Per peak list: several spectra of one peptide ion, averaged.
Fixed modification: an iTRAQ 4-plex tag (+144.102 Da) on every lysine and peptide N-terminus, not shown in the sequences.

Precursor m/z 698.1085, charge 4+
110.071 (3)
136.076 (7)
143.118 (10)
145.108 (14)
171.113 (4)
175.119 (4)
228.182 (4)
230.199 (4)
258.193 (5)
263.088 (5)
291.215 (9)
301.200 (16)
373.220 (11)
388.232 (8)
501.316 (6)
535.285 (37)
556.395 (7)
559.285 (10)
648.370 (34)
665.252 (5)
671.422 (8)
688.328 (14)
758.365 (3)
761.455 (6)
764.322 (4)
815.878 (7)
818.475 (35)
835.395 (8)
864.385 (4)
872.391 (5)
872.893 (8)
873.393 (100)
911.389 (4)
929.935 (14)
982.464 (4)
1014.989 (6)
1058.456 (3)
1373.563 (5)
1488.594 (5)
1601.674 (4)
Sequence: IDGEEFFVYRDDDIIGIIKDE, almost certain
Elemental formula: C121[13C]6H193N27[15N]2O41
Theoretical neutral mass: 2788.4051 Da
Intensity explained: 81%
Cleavages seen: 15 of 20
Fragment ions: Y immonium = 136.076, internal IG-CO = 143.118, tag ion = 145.108, internal IG = 171.113, a1 = 230.199, b1 = 258.193, y2 = 263.088, b2 = 373.220, internal KD = 388.232, internal IKD = 501.316, y3 = 535.285, internal GIIK = 556.395, b4 = 559.285, y4 = 648.370, b5 = 688.328, b11²⁺ = 758.365, y5 = 761.455, b12²⁺ = 815.878, y6 = 818.475, b6 = 835.395, b13-H2O²⁺ = 864.385, b13²⁺ = 873.393, b14²⁺ = 929.935, b7 = 982.464, b16²⁺ = 1014.989

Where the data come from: In terms of species, the sample is from Plasmodium falciparum. Note that fragmentation was by HCD.